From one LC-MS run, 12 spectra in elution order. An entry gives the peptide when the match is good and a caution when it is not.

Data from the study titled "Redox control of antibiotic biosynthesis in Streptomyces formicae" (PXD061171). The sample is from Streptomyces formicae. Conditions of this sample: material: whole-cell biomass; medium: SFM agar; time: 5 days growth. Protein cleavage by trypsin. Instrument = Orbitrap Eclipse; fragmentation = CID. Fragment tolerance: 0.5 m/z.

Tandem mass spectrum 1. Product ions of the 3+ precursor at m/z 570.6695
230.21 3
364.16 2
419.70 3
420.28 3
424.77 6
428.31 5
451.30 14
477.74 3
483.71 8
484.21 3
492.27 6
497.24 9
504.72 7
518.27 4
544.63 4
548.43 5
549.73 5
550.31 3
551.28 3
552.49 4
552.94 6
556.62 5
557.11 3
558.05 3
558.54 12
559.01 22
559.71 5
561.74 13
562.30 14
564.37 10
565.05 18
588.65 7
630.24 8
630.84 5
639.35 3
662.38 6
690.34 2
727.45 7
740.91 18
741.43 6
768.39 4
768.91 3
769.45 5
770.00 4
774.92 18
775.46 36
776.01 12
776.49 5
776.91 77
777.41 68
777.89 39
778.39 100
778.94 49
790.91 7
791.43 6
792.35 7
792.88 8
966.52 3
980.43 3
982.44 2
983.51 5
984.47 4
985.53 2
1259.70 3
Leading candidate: (tmtpro)-HREQQYLK(tmtpro), fairly confident
Order not shown by the fragments: H1-Y6
Identified fragments: {"451.30": "y1", "564.37": "y2", "1259.70": "b7"}

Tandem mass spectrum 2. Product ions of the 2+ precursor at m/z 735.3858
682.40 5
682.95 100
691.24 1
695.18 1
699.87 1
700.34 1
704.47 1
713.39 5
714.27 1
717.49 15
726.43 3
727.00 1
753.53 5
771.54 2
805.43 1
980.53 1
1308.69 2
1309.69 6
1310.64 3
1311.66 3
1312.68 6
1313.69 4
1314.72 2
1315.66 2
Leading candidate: (tmtpro)-GQTTLTC(cam)TAGR, tentative
Identified fragments: {"726.43": "p-H2O++", "805.43": "b5"}

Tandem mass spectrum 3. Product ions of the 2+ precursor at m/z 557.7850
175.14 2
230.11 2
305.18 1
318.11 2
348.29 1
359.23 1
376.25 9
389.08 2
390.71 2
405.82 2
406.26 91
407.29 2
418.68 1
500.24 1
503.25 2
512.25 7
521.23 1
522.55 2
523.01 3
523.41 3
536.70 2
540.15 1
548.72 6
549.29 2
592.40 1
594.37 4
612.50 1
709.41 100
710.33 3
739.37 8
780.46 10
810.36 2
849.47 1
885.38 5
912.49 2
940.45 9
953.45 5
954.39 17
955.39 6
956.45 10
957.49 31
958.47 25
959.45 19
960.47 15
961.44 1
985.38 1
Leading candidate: (tmtpro)-AFADAC(cam)R, confident
Order not shown by the fragments: none
Identified fragments: {"175.14": "y1", "318.11": "y2-NH3", "376.25": "b1", "406.26": "y3", "407.29": "y3 iso1", "503.25": "y4-H2O", "523.41": "b2", "548.72": "p-H2O++", "594.37": "b3", "709.41": "b4", "710.33": "b4 iso1", "739.37": "y6", "780.46": "b5", "940.45": "b6"}

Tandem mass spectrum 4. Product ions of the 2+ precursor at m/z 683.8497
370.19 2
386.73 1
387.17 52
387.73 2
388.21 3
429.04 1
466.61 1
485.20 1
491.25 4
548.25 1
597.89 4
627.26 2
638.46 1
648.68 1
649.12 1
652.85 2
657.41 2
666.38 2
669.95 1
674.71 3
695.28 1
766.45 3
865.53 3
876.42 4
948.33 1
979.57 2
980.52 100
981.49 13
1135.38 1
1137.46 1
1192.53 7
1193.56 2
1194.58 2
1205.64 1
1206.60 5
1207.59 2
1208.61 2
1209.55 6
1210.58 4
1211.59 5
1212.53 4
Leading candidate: (tmtpro)-GEFGAVDPDR, confident
Order not shown by the fragments: G1-E2, F3-A5, P8-D9
Identified fragments: {"370.19": "y3-NH3", "387.17": "y3", "491.25": "b2", "766.45": "b5", "865.53": "b6", "876.42": "y8", "980.52": "b7", "981.49": "b7 iso1", "1192.53": "b9", "1193.56": "b9 iso1"}

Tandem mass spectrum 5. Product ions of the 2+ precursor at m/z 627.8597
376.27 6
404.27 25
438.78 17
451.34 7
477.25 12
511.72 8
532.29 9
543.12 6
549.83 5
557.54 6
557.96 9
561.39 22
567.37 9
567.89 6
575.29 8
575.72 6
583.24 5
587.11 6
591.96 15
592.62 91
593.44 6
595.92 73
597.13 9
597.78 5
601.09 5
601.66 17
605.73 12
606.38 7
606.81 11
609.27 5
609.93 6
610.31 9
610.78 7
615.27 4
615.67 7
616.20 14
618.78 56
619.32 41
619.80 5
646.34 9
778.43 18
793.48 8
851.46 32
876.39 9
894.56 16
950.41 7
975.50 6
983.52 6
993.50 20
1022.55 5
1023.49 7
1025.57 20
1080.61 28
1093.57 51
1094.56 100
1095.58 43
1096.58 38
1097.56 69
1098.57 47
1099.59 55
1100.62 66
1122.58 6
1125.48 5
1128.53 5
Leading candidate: (tmtpro)-VQNFTVSR, confident
Order not shown by the fragments: none
Identified fragments: {"376.27": "a1", "404.27": "b1", "532.29": "b2", "609.27": "y5", "618.78": "p-H2O++", "646.34": "b3", "793.48": "b4", "851.46": "y7", "894.56": "b5", "975.50": "b6-H2O", "993.50": "b6", "1080.61": "b7"}

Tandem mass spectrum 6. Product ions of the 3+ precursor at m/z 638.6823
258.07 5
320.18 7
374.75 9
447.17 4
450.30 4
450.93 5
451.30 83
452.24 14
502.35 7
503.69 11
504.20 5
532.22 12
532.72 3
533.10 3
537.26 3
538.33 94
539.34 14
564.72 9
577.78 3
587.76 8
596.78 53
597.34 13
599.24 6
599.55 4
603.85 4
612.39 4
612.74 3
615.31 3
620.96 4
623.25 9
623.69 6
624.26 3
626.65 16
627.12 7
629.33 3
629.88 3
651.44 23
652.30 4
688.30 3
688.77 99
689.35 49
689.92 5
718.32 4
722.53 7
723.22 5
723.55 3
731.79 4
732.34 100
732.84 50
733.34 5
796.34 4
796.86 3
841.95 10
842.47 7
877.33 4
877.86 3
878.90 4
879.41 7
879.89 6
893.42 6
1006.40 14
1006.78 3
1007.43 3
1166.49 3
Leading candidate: (tmtpro)-DESADALGEAISK(tmtpro), confident
Order not shown by the fragments: D1-A6
Identified fragments: {"447.17": "b6++", "451.30": "y1", "452.24": "y1 iso1", "503.69": "b7++", "532.22": "b8++", "538.33": "y2", "539.34": "y2 iso1", "596.78": "b9++", "623.25": "b10-H2O++", "651.44": "y3", "652.30": "y3 iso1", "688.77": "b11++", "722.53": "y4", "732.34": "b12++", "893.42": "b6", "1006.40": "b7"}

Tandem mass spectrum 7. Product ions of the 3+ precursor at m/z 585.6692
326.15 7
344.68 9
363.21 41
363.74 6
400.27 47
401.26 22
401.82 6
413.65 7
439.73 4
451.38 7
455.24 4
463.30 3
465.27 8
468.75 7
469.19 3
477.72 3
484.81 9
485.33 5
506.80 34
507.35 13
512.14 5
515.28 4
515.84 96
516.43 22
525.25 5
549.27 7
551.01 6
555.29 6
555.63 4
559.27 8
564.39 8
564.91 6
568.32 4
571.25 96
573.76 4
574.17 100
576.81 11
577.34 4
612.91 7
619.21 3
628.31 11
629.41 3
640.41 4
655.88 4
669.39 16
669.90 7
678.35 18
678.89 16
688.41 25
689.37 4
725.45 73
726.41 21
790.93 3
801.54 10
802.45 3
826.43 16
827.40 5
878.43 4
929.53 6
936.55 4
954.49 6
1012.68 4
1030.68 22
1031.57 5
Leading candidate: (tmtpro)-LAAGALQTPPMPQR, confident
Order not shown by the fragments: L1-A5, P12-Q13
Identified fragments: {"363.21": "y6++", "400.27": "y3", "465.27": "b7++", "477.72": "y8++", "506.80": "b8-H2O++", "515.84": "b8++", "564.39": "b9++", "612.91": "b10++", "628.31": "y5", "629.41": "y5 iso1", "669.39": "y13++ or b11-H2O++", "678.35": "b11++", "688.41": "b5", "689.37": "b5 iso1", "725.45": "y6", "726.41": "y6 iso1", "790.93": "b13++", "801.54": "b6", "802.45": "b6 iso1", "826.43": "y7", "827.40": "y7 iso1", "929.53": "b7", "936.55": "y8-H2O", "954.49": "y8", "1012.68": "b8-H2O", "1030.68": "b8", "1031.57": "b8 iso1"}

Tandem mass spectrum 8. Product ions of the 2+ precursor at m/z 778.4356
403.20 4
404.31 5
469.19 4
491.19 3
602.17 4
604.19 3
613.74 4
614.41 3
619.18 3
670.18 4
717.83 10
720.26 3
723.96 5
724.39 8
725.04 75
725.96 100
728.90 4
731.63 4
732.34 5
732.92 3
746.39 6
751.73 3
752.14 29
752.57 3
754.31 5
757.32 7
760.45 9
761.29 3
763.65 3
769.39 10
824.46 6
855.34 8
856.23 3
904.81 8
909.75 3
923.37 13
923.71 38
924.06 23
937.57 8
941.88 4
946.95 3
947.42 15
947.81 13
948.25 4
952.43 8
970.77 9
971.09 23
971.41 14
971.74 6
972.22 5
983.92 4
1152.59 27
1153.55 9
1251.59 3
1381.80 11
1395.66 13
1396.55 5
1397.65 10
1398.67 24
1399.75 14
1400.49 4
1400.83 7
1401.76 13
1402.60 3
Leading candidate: (tmtpro)-VSLGYLSEVER, fairly confident
Order not shown by the fragments: G4-Y5, S7-E8, V9-E10
Identified fragments: {"403.20": "y3", "404.31": "b1", "491.19": "b2", "619.18": "y5", "732.34": "y6", "769.39": "p-H2O++", "824.46": "b5", "937.57": "b6", "952.43": "y8", "1152.59": "y10", "1381.80": "b10"}

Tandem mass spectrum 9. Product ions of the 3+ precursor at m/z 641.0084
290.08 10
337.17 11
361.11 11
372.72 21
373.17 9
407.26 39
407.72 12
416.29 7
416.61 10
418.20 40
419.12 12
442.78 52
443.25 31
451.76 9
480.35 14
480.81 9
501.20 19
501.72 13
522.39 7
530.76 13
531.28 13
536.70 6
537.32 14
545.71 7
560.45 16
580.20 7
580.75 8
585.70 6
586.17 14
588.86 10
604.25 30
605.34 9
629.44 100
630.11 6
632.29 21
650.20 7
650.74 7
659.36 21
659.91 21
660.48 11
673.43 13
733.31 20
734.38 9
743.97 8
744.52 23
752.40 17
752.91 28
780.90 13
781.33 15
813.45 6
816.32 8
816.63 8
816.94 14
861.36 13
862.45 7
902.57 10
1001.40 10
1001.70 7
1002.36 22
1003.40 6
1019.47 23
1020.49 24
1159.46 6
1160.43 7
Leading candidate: (tmtpro)-IAALASAGTQEWGADR, confident
Order not shown by the fragments: I1-A3, D15-R16
Identified fragments: {"290.08": "y2", "361.11": "y3", "416.29": "b6++", "418.20": "y4", "419.12": "y4 iso1", "480.35": "b8++", "531.28": "b9++", "536.70": "y10-H2O++", "545.71": "y10++", "560.45": "b3", "580.20": "y11-H2O++", "604.25": "y5", "605.34": "y5 iso1", "659.36": "b11++", "673.43": "b4", "733.31": "y6", "734.38": "y6 iso1", "744.52": "b5", "752.40": "y15++ or b12++", "780.90": "b13++", "813.45": "b6-H2O", "816.63": "b14++", "861.36": "y7", "862.45": "y7 iso1", "902.57": "b7", "1001.40": "y9-H2O", "1019.47": "y9", "1159.46": "y11-H2O", "1160.43": "y11-NH3"}

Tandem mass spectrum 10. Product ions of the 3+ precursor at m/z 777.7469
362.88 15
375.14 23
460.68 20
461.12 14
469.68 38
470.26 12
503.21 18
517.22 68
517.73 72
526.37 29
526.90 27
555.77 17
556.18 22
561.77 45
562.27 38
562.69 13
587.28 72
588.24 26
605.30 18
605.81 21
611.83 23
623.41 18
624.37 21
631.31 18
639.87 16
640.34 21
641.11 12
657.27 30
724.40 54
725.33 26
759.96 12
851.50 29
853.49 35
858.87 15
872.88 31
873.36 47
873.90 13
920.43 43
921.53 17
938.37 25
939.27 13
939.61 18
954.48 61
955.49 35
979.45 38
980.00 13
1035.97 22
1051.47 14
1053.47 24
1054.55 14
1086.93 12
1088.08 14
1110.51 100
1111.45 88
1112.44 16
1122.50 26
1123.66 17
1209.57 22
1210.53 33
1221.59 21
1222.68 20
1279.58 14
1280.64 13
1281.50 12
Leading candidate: (tmtpro)-GFNIDSLAVGVTEHPDISR, confident
Order not shown by the fragments: G1-N3, I4-D5, P15-D16, I17-R19
Identified fragments: {"362.88": "y6++", "375.14": "y3", "555.77": "y10++", "587.28": "y5", "588.24": "y5 iso1", "605.81": "y11++", "611.83": "b9++", "623.41": "b3", "639.87": "b10++", "724.40": "y6", "725.33": "y6 iso1", "851.50": "b5", "853.49": "y7", "873.36": "b14++", "920.43": "b6-H2O", "938.37": "b6", "939.27": "b6 iso1", "954.48": "y8", "955.49": "y8 iso1", "979.45": "b16++", "1051.47": "b7", "1053.47": "y9", "1054.55": "y9 iso1", "1110.51": "y10", "1111.45": "y10 iso1", "1122.50": "b8", "1123.66": "b8 iso1", "1209.57": "y11", "1221.59": "b9", "1222.68": "b9 iso1"}

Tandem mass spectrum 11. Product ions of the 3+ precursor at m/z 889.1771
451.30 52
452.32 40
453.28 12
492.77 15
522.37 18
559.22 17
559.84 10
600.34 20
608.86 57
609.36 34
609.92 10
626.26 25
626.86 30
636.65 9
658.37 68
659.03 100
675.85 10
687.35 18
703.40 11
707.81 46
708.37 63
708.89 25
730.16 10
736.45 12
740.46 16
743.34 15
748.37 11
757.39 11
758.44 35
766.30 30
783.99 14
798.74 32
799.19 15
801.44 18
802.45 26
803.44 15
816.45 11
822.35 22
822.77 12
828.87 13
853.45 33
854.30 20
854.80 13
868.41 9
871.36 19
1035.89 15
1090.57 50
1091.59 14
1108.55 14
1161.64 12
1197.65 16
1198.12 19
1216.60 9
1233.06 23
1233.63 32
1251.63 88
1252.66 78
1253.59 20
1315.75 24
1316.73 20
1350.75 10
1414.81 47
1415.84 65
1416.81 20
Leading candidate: (tmtpro)-GDLLVTVDVVVPTSLSDEAK(tmtpro), fairly confident
Order not shown by the fragments: G1-L4, T6-V9, P12-L15, D17-E18
Identified fragments: {"451.30": "y1", "522.37": "y2", "658.37": "b10++", "675.85": "y10++", "703.40": "b4", "708.37": "b11++", "748.37": "y4-H2O", "766.30": "y4", "802.45": "b5", "803.44": "b5 iso1", "853.45": "y5", "854.30": "y5 iso1", "1108.55": "b19++", "1216.60": "b9", "1251.63": "y9", "1252.66": "y9 iso1", "1315.75": "b10", "1316.73": "b10 iso1", "1350.75": "y10", "1414.81": "b11"}

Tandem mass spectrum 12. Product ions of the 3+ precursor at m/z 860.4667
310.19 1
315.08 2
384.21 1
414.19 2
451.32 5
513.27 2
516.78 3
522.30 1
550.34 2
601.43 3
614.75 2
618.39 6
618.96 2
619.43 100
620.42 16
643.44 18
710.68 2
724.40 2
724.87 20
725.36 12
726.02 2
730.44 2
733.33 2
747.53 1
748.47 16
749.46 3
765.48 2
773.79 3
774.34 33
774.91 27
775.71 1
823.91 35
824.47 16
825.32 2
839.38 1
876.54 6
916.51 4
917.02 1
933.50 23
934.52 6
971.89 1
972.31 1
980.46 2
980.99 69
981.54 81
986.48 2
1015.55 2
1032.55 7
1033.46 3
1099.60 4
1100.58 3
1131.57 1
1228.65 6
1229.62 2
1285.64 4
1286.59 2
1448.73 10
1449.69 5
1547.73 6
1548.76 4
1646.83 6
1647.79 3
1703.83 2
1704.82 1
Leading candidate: (tmtpro)-EIYEFLEGYVVGQEPAK(tmtpro), confident
Order not shown by the fragments: E1-F5, P15-A16
Identified fragments: {"451.32": "y1", "516.78": "y7++", "601.43": "y3-H2O", "619.43": "y3", "620.42": "y3 iso1", "643.44": "b8++", "724.87": "b9++", "730.44": "y4-H2O", "748.47": "y4", "749.46": "y4 iso1", "774.34": "b10++", "823.91": "b11++", "876.54": "y5", "933.50": "y6", "934.52": "y6 iso1", "980.99": "b14++", "986.48": "b5", "1032.55": "y7", "1033.46": "y7 iso1", "1099.60": "b6", "1100.58": "b6 iso1", "1228.65": "b7", "1229.62": "b7 iso1", "1285.64": "b8", "1286.59": "b8 iso1", "1448.73": "b9", "1449.69": "b9 iso1", "1547.73": "b10", "1548.76": "b10 iso1", "1646.83": "b11", "1647.79": "b11 iso1", "1703.83": "b12", "1704.82": "b12 iso1"}